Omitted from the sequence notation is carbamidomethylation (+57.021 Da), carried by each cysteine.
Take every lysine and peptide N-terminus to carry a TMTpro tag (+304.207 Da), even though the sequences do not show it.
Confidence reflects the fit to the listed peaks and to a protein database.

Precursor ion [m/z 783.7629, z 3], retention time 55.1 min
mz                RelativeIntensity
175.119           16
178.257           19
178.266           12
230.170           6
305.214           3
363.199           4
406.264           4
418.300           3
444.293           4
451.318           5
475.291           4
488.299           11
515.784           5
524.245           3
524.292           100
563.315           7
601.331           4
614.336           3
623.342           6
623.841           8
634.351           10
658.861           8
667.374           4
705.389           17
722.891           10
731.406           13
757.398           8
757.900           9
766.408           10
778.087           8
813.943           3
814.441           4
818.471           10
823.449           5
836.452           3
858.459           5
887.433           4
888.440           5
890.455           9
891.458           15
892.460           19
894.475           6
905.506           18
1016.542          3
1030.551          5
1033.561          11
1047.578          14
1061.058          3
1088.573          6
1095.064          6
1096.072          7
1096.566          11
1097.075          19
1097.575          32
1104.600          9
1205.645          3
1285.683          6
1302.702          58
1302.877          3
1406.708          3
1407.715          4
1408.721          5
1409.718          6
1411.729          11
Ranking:
1) LRETQDPTAQSLAASLSTR, probability 0.99
Share of listed intensity explained: 59%; Bond coverage: 13 of 18; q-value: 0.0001; Residues the ladder does not order: E3-D6, S15-L16, S17-T18
Annotation:
  175.12 y1
  363.20 y3
  563.32 y5
  634.35 y6
  705.39 y7
  818.47 y8
  905.51 y9
  1033.56 y10
  1104.60 y11
  1205.65 y12
  1302.70 y13
  888.44 y17++
  418.30 b1
  1047.58 b6
  524.29 b6++
  623.34 b8++
  658.86 b9++
  722.89 b10++
  766.41 b11++
  858.46 b13++
  1016.54 y10-NH3
  1285.68 y13-NH3
  1030.55 b6-NH3
  515.78 b6-NH3++
  614.34 b8-H2O++
  757.40 b11-H2O++
  757.90 b11-NH3++
  813.94 b12-H2O++
  814.44 b12-NH3++
  778.09 precursor-NH3+++
  305.21 cleaved tag
  623.84 b8++ 13C

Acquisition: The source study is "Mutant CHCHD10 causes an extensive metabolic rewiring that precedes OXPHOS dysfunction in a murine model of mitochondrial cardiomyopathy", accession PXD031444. The sample is from Mus musculus. Sample details: material: heart. Proteolytic enzyme: trypsin. The fragmentation method was HCD, and the measurements were made on Orbitrap Fusion Lumos.